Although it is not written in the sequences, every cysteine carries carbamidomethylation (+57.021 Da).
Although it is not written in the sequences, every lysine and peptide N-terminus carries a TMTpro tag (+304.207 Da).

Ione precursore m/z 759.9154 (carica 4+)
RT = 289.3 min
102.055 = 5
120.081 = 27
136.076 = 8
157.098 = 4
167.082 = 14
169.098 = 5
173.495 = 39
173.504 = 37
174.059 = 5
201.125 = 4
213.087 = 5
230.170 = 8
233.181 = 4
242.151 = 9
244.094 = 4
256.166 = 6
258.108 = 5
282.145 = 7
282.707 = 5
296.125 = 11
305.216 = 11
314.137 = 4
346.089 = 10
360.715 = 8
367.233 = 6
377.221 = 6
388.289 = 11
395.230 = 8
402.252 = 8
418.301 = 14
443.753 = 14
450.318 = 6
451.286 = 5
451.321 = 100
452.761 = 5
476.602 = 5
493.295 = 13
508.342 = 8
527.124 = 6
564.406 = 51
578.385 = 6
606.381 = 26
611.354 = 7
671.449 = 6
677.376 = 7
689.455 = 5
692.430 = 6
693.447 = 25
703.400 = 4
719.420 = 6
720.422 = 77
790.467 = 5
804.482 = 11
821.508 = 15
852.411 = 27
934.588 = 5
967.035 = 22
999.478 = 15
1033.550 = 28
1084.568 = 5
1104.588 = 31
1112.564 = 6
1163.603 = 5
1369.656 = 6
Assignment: TSINPSEAPPSIVNEDFLQELK
Confidence: 90%
Modified residues: only the fixed ones | Error: +0.4 ppm | Explained intensity: 62% | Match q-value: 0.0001 | From protein: Alkyldihydroxyacetonephosphate synthase, peroxisomal (Agps, Q8C0I1) | Protein's organism: Mus musculus | Observed mass: 3035.632 Da | Stretches of unproven order: T1-S2, P5-E7, P9-F17
Ions assigned:
102.055: imm E
120.081: imm F
169.098: int. AP
201.125: int. SI
242.151: int. LQ
244.094: int. NE
258.108: int. QE
282.145: int. PPS
282.707: y2++
296.125: int. PSE-H2O
305.216: cleaved tag
314.137: int. PSE
395.230: int. PPSI
402.252: y4-H2O++
451.321: y1
493.295: b2
564.406: y2
578.385: a3
606.381: b3
692.430: a4
693.447: y3
703.400: b4-NH3
720.422: b4
804.482: y4-NH3
821.508: y4
934.588: y5
967.035: y14++
1033.550: b7
1104.588: b8

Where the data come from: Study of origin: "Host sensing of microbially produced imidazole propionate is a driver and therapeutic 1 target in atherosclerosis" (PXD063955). Sample source (organism): Mus musculus. enzyme=trypsin. Acquisition: HCD on Orbitrap Fusion.